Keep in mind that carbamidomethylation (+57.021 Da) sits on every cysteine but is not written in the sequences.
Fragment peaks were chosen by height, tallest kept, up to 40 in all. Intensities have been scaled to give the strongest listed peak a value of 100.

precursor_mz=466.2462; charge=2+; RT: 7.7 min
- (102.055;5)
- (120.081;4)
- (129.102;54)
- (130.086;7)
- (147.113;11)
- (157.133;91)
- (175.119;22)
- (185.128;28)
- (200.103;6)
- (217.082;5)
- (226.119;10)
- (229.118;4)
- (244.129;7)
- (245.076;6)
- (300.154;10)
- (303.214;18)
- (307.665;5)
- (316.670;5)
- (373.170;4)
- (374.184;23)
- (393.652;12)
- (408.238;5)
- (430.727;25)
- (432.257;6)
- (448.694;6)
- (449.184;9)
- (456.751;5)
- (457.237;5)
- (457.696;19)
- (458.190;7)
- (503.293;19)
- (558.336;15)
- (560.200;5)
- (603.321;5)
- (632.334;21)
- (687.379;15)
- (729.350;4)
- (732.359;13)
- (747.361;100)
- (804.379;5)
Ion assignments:
* 175.119 = y1 +R
* 303.214 = y2 +K
* 432.257 = y3 +E
* 503.293 = y4 +A
* 632.334 = y5 +E
* 316.670 = y5++
* 747.361 = y6 +D
* 374.184 = y6++
* 430.727 = y7++ +L
* 185.128 = b2 +AL
* 300.154 = b3 +D
* 307.665 = y5-H2O++
* 729.350 = y6-H2O
* 157.133 = a2
* 457.237 = p-H2O++
* 217.082 = int. DE-CO
* 229.118 = int. LD
* 245.076 = int. DE
* 102.055 = immonium E
Suggested sequence: ALDEAEKR
Estimated confidence: almost certain, 99%
Elemental formula: C38H66N12O15 | Mass error: +0.8 ppm | Backbone bonds with an ion: 7 of 7 | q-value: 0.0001 | Organism: Marchantia polymorpha | Order taken from the database: none

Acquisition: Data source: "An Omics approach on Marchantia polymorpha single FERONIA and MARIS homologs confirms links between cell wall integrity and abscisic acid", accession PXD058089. Sample: Marchantia polymorpha. Recorded for this sample: run type: fraction series; material: thallus with rhizoids; pooled conditions: Tak-1, Tak-2, Mpfer-1, Mpmri-1; extract: strong cation exchange fractionation; fraction: SCX fraction 7. Peptides were produced with trypsin as the protease. Instrument: Q Exactive Plus (fragmentation by HCD).